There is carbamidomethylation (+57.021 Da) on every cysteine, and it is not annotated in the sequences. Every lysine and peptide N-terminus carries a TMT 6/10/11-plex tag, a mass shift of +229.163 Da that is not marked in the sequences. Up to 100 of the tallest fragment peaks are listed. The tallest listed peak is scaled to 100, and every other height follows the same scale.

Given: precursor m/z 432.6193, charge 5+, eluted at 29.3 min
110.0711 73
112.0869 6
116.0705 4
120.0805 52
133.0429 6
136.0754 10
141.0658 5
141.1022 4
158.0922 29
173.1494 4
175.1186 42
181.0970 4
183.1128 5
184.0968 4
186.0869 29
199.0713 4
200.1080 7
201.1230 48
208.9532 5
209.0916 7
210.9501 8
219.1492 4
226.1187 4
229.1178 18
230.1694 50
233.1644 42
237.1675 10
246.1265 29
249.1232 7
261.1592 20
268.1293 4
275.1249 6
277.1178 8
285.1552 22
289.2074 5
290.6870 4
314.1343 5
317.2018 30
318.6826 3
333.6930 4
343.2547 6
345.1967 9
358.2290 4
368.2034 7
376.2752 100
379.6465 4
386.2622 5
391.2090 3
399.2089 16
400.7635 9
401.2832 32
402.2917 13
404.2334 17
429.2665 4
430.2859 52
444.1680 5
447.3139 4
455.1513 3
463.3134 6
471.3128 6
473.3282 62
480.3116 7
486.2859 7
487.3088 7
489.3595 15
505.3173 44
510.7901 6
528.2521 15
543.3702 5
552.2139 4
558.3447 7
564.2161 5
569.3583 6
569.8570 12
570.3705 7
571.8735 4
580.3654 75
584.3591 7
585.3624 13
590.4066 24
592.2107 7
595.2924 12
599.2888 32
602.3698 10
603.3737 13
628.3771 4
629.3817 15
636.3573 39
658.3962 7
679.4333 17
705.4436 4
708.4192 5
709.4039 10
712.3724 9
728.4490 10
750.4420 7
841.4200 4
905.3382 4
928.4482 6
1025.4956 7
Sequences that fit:
  SLLDSDHHPSEIAESHR (prob. 99%)
Mods: only the fixed ones | Monoisotopic mass: 2158.0606 Da | Bond coverage: 12 of 16 | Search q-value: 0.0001 | Protein match: Histidine ammonia-lyase (Hal, P35492) | Location: 370-386 | Organism: Mus musculus | Precursor neutral mass: 2158.060 Da
Identified fragments: immonium H 110.0711 | immonium R-NH3 112.0869 | y1-NH3+ 158.0922 | y1+ 175.1186 | y3++ 200.1080 | tag ion 230.1694 | a1+ 289.2074 | internal PSE 314.1343 | b1+ 317.2018 | y3+ 399.2089 | a2+ 402.2917 | b2+ 430.2859 | internal DSDH 455.1513 | y4+ 528.2521 | b3+ 543.3702 | y5+ 599.2888 | b4+ 658.3962 | y6+ 712.3724 | y7+ 841.4200 | y8+ 928.4482 | y9+ 1025.4956

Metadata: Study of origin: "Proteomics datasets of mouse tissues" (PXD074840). In terms of species, the sample is from Mus musculus. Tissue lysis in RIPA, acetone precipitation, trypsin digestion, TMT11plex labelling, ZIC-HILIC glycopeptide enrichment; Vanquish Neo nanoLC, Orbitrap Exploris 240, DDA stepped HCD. Recorded for this sample: strain: C57BL/6N; sex: male and female mixed in TMT set. For digestion, trypsin was used. Instrument = Orbitrap Exploris 240; fragmentation = HCD.